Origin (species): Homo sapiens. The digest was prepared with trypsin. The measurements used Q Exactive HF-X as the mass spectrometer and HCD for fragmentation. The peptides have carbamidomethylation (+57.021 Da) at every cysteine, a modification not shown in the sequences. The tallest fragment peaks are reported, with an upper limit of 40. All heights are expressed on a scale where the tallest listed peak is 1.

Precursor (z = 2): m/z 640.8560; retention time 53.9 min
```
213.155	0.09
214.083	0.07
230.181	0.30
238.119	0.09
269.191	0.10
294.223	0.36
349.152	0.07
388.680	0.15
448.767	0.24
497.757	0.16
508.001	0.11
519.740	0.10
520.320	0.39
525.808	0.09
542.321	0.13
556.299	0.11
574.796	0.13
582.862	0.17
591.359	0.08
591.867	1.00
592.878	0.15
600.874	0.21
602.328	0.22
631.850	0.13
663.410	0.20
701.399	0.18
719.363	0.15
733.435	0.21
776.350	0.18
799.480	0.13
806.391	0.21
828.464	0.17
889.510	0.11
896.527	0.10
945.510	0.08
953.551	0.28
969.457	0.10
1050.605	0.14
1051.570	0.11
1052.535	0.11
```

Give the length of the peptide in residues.
The peptide has 11 residues.

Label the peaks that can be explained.
213.16 [b2-NH3] | 230.18 [b2] | 269.19 [b3-H2O] | 294.22 [y2] | 448.77 [y8-H3PO4++] | 497.76 [y8++] | 520.32 [y4] | 525.81 [y10-H3PO4++] | 574.80 [y10++] | 591.87 [parent-H3PO4++] | 631.85 [parent-H2O++] | 663.41 [b7-H3PO4] | 799.48 [y7-H3PO4] | 889.51 [b9-H3PO4] | 896.53 [y8-H3PO4] | 953.55 [y9-H3PO4] | 1050.61 [y10-H3PO4]

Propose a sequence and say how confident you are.
K[Label:2H(4)]PGPPLS[Phospho]PEIR[Label:13C(6)] [high]

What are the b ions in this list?
b2.

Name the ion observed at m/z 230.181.
Identity of m/z 230.181: b2 - the first 2 residues (KP), charge 1+.

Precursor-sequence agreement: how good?
The m/z should be 640.8540 in theory, so the error is +3.1 ppm.